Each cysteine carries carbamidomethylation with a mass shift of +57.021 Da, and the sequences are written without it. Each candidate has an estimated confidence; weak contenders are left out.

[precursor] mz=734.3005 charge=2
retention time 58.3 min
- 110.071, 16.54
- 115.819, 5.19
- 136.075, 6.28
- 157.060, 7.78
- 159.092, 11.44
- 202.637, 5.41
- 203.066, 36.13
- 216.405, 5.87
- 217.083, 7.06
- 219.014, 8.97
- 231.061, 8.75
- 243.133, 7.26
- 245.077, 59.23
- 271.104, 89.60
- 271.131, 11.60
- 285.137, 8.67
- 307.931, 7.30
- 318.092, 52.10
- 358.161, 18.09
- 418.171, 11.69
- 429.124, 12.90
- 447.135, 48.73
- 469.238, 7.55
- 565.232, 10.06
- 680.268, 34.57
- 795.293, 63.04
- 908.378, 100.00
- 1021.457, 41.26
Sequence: SDDELLDDFFHD 99%
Calculated monoisotopic mass: 1466.5838 Da | Explained intensity: 88% | Backbone bonds with an ion: 8 of 11 | From protein: E3 ubiquitin-protein ligase HUWE1 (HUWE1, Q7Z6Z7) | Position in protein: 2619-2630 | Observed mass: 1466.586 Da | Order taken from the database: S1-D2, D8-F9, H11-D12
What each peak is: 271.104 y2+, 418.171 y3+, 680.268 y5+, 795.293 y6+, 908.378 y7+, 1021.457 y8+, 203.066 b2+, 318.092 b3+, 447.135 b4+, 429.124 b4-H2O+, 217.083 internal DE-CO, 231.061 internal DD, 243.133 internal EL, 245.077 internal DE, 285.137 internal FH, 358.161 internal DEL, 110.071 H immonium

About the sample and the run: The sample material stems from Homo sapiens. Fragmentation | HCD.